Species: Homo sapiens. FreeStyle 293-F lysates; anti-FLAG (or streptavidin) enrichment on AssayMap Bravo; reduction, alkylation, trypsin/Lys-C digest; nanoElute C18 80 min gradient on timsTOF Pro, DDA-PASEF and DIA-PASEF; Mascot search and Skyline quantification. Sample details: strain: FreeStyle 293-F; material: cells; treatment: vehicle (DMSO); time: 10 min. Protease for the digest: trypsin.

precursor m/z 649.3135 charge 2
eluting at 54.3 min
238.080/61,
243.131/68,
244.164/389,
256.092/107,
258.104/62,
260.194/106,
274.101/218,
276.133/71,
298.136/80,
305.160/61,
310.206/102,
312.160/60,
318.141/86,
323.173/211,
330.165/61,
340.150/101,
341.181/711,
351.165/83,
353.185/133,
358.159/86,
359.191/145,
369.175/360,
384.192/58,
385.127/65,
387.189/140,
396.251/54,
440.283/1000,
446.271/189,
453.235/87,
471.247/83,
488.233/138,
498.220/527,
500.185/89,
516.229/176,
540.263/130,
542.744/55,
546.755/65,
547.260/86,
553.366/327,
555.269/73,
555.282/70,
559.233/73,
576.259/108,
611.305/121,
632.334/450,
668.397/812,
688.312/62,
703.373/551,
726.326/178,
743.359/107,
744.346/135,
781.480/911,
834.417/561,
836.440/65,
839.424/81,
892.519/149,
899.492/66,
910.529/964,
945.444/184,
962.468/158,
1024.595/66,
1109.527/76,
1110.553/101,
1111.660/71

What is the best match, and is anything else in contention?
{"TSFQMAGEWLK": "99%"}

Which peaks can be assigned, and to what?
* 260.194 = y2
* 318.141 = b3-H2O
* 446.271 = y3
* 546.755 = y9-NH3 2+
* 547.260 = y9-NH3 2+ 13C
* 555.269 = y9 2+
* 632.334 = y5
* 703.373 = y6
* 834.417 = y7
* 945.444 = y8-NH3
* 962.468 = y8
* 1109.527 = y9
Apparently also in the isolation window: EGSIEIDIPVPK/2 at m/z 648.86, with y2 244.164, b3 274.101, y4 440.283, b5 516.229, y5 553.366, y6 668.397, y7 781.480